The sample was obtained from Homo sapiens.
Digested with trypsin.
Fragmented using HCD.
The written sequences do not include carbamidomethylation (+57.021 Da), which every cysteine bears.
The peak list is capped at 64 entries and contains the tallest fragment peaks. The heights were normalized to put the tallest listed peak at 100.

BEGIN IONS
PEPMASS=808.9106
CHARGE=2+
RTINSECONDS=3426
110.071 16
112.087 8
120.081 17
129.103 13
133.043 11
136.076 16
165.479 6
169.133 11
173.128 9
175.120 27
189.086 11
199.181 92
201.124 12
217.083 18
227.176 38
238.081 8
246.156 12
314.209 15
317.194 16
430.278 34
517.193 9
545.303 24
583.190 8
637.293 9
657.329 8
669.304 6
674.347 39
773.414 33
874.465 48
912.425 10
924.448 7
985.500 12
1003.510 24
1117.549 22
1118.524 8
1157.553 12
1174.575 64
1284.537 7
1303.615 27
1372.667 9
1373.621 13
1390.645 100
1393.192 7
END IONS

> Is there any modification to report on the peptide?
The answer is no.

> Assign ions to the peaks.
{"175.120": "y1 +R", "246.156": "y2 +A", "317.194": "y3 +A", "430.278": "y4 +I", "545.303": "y5 +D", "674.347": "y6 +E", "773.414": "y7 +V", "874.465": "y8 +T", "1003.510": "y9 +E", "1117.549": "y10 +N", "1174.575": "y11 +G", "1303.615": "y12 +E", "1390.645": "y13 +S", "227.176": "b2 +II", "314.209": "b3 +S", "657.329": "y6-NH3", "985.500": "y9-H2O", "1157.553": "y11-NH3", "1373.621": "y13-NH3", "199.181": "a2", "173.128": "internal IS-CO", "189.086": "internal SE-CO", "201.124": "internal IS", "217.083": "internal SE", "112.087": "imm R-NH3"}

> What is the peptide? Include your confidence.
* IISEGNETVEDIAAR (0.99)

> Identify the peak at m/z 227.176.
That's b2 at m/z 227.176, in other words the first 2 residues (II), charge 1+.

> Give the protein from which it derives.
Sodium/potassium-transporting ATPase subunit alpha-1 (ATP1A1, P05023), residues 633 to 647 (other genes whose proteins hold it: 2).

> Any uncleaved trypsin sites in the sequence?
It has none.